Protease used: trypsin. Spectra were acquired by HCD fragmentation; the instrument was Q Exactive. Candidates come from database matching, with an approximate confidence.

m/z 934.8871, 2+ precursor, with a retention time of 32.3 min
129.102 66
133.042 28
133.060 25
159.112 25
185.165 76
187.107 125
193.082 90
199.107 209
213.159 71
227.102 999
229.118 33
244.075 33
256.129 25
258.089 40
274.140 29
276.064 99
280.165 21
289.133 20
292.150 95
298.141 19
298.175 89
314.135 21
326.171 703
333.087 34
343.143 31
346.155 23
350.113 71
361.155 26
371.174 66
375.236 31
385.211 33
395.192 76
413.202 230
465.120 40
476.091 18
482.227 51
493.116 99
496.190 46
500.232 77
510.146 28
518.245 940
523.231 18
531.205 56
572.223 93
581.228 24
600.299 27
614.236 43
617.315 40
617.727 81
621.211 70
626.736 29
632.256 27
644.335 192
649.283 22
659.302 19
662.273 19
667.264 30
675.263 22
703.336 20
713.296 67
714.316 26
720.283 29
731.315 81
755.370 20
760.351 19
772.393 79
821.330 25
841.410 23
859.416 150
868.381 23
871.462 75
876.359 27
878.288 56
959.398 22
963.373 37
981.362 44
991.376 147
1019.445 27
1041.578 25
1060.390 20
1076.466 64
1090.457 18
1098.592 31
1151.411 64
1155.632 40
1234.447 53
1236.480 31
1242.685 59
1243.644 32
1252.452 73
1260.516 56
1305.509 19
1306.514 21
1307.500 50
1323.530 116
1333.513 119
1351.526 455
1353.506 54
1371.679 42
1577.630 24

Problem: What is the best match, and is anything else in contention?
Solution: DC(cam)GC(cam)KPC(cam)IC(cam)TVPEVSS (0.99)

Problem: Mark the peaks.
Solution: imm C(cam) 133.042 | y2 193.082 | y3-H2O 274.140 | b2 276.064 | int. TVP-H2O 280.165 | y3 292.150 | int. TVP 298.175 | int. VPE 326.171 | b3 333.087 | int. C(cam)TV-H2O 343.143 | int. GC(cam)K 346.155 | int. C(cam)TV 361.155 | int. PC(cam)I 371.174 | int. PEVS 413.202 | a4 465.120 | b4 493.116 | b8^2 496.190 | y5-H2O 500.232 | y5 518.245 | int. PC(cam)IC(cam) 531.205 | y6 617.315 | b10-H2O^2 617.727 | b5 621.211 | b10^2 626.736 | int. PC(cam)IC(cam)T 632.256 | b11-H2O^2 667.264 | int. PC(cam)IC(cam)TV 731.315 | b7 878.288 | b8 991.376 | b9 1151.411 | b10-H2O 1234.447 | b10 1252.452 | a11 1323.530 | b11-H2O 1333.513 | b11 1351.526 | b13 1577.630

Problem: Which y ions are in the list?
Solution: y2, y3, y5 and y6.

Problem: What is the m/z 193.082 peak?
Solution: m/z 193.082 is due to y2, that is, the last 2 residues (SS), charge 1+.

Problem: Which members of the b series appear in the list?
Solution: b2, b3, b4, b5, b7, b8, b9, b10, b11 and b13.

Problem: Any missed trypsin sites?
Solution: No, none.